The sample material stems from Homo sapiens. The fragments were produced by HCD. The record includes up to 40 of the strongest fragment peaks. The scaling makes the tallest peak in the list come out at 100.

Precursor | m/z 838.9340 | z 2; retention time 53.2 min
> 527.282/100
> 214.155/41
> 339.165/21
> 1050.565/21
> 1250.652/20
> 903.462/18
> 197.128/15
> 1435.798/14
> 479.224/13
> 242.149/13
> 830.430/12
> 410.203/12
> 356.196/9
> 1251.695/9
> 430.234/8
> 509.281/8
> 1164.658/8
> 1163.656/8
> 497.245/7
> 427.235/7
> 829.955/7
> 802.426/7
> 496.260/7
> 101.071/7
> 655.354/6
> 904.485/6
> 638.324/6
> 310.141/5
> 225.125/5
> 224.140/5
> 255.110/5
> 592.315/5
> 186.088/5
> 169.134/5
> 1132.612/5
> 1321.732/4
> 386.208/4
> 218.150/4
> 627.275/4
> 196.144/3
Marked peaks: {"y2": 218.150, "y4": 430.234, "y5": 527.282, "y6": 655.354, "y7": 802.426, "y8": 903.462, "y11": 1250.652, "b2": 242.149, "b3": 356.196, "b4": 427.235, "y5-H2O": 509.281, "y6-NH3": 638.324, "b2-H2O": 224.140, "b2-NH3": 225.125, "b3-NH3": 339.165, "b4-NH3": 410.203, "b5-H2O": 496.260, "b5-NH3": 497.245, "a1": 101.071, "a2": 214.155, "parent-NH3++": 830.430, "internal NA": 186.088, "internal PPD": 310.141, "internal LNAS": 386.208}
Proposed peptide: QLNASLFTFQPPDAK [firm]
Elemental formula: C77H117N19O23; Precursor mass error: -2.1 ppm; Bond coverage: 9 of 14; From protein: Synaptopodin-2 (SYNPO2, Q9UMS6); Taxon: Homo sapiens; Residues whose order the peaks leave open: Q1-L2, S5-F7, P12-D13, A14-K15